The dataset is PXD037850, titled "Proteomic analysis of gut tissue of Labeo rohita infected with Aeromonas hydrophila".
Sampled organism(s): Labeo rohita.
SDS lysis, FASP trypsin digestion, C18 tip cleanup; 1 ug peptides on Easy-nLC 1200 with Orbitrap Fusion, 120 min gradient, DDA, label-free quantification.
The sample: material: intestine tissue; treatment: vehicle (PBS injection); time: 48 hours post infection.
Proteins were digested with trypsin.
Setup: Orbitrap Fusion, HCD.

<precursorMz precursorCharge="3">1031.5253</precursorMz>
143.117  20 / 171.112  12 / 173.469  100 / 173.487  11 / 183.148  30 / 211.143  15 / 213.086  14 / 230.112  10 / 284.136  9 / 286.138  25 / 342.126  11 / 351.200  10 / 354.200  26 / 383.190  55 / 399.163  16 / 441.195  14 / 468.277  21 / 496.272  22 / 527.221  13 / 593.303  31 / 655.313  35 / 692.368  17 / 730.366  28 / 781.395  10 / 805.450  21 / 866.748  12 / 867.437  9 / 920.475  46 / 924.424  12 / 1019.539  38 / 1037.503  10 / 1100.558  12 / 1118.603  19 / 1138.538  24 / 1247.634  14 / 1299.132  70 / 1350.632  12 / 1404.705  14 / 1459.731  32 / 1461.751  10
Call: GLDPLPWDQKPGDITPDEVVDLVNQGFK
Match confidence: 90%
Monoisotopic mass: 3091.5502 Da
Matched intensity: 71%
Backbone bonds with an ion: 13 of 27
Matched peaks: a2 = 143.117; b2 = 171.112; int PL-CO = 183.148; int PL = 211.143; int DP = 213.086; int PW = 284.136; b3 = 286.138; int PDE = 342.126; y3 = 351.200; b4 = 383.190; int PWD = 399.163; int PDEV = 441.195; a5 = 468.277; b5 = 496.272; int PWDQ = 527.221; y5 = 593.303; int PWDQK = 655.313; y6 = 692.368; y13 2+ = 730.366; y7 = 805.450; y8 = 920.475; y9 = 1019.539; b19 2+ = 1037.503; y10 = 1118.603; b11 = 1247.634; y23 2+ = 1299.132; y13 = 1459.731